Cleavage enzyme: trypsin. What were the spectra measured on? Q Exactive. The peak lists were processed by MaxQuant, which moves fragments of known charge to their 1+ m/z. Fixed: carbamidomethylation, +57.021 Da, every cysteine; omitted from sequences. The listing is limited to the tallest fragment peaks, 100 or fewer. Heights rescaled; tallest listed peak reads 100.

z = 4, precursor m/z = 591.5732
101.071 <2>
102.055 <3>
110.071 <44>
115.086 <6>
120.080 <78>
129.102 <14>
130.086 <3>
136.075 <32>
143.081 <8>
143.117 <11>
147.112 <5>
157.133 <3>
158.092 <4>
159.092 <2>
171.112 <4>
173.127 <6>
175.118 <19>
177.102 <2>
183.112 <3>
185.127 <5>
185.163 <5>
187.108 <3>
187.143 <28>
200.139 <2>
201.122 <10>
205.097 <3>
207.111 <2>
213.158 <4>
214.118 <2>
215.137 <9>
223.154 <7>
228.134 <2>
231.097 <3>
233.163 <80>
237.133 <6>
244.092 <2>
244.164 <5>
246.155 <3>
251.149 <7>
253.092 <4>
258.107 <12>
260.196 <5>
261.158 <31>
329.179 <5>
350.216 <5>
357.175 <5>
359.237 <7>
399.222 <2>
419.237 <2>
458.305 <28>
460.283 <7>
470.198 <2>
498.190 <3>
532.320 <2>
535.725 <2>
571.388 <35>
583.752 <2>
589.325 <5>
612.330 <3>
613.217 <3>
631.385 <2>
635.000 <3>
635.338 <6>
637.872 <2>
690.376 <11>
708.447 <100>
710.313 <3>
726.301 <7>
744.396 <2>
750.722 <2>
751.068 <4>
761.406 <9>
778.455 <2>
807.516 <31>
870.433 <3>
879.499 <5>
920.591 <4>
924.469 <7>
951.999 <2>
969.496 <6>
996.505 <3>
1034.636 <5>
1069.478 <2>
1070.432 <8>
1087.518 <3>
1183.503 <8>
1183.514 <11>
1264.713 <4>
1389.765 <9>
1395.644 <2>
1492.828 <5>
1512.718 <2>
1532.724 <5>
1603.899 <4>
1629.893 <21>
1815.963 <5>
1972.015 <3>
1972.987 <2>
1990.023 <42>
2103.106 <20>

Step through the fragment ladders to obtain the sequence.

The uncharged mass of the precursor at m/z 591.5732 (4+) is 2362.264 Da.

y ions read from the C-terminal end; the starting point is water plus a proton (19.018):
y1 175.118: +156.100 = R
y2 246.155: +71.037 = A
y3 359.237: +113.082 = L/I
y4 458.305: +99.068 = V
y5 571.388: +113.083 = L/I
y6 708.447: +137.059 = H
y7 807.516: +99.069 = V
y8 920.591: +113.075 = L/I
y9 1034.636: +114.045 = N
y? 1492.828: +458.192 = a gap, left open
y? 1629.893: +137.065 = H
y? 1815.963: +186.070 = maybe W, or A + D, or E + G; order not shown
y? 1990.023: +174.060 = tentatively S + S
y? 2103.106: +113.083 = L/I
Going from the last y ion to the whole peptide (MH+): 260.16 = maybe F + L/I; order not shown

These steps get as far as [260.16]L[174.060][186.070]H[458.192]NLVHLVLAR, leaving the gaps open. L stands for leucine or isoleucine, which have the same mass.

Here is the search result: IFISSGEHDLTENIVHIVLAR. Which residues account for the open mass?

IF accounts for the 260.16 gap (calc. 260.152).
SS accounts for the 174.060 gap (calc. 174.064).
GE accounts for the 186.070 gap (calc. 186.064).
DLTE accounts for the 458.192 gap (calc. 458.201).
The whole peptide comes to 2362.264 Da, against 2362.264 measured.

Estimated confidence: secure, 99%
Peaks accounted for: 175.118 = y1; 246.155 = y2; 359.237 = y3; 458.305 = y4; 571.388 = y5; 708.447 = y6; 807.516 = y7; 920.591 = y8; 1034.636 = y9; 1492.828 = y13; 1629.893 = y14; 1815.963 = y16; 951.999 = y17 2+; 635.000 = y17 3+; 1990.023 = y18; 2103.106 = y19; 750.722 = y20 3+; 261.158 = b2; 158.092 = y1-NH3; 1972.015 = y18-H2O; 1972.987 = y18-NH3; 233.163 = a2; 157.133 = internal-LA-CO; 173.127 = internal-IS-CO; 183.112 = internal-IS-H2O; 185.127 = internal-LA; 185.163 = internal-IV-CO; 187.143 = internal-LT-CO; 200.139 = internal-NI-CO; 201.122 = internal-IS; 213.158 = internal-IV; 215.137 = internal-LT; 223.154 = internal-HI-CO; 228.134 = internal-NI; 231.097 = internal-TE; 237.133 = internal-VH; 244.092 = internal-EN; 251.149 = internal-HI; 253.092 = internal-HD; 350.216 = internal-IVH; 357.175 = internal-ENI; 102.055 = E immonium; 110.071 = H immonium; 120.080 = F immonium; 635.338 = y17 3+ 13C